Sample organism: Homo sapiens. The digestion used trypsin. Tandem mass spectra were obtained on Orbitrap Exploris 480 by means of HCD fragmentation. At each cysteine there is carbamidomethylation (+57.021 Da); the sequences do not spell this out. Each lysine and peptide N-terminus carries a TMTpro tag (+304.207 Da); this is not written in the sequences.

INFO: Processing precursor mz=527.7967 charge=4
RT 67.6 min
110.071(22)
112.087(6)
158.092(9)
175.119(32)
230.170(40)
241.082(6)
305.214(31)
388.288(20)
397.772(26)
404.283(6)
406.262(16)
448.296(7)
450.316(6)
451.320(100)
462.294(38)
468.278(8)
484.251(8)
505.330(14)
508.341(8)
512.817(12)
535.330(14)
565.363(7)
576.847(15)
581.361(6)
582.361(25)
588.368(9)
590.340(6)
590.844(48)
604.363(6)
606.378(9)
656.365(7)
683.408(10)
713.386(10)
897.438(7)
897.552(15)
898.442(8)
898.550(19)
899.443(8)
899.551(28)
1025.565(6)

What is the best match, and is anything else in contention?
GKEEQMNTMK (near certain)

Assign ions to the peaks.
ion	m/z
whole tag	305.214
b2++	397.772
y1	451.320
b3++	462.294
y2	582.361
b5++	590.844
b6++	656.365
y3	683.408
b7++	713.386

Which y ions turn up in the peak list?
y1, y2 and y3.

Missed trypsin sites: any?
1 missed: after K2.

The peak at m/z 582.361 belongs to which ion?
Peak at m/z 582.361, assigned y2: the last 2 residues (MK), charge 1+.

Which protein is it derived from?
Kinectin (KTN1, Q86UP2), residues 871 to 880.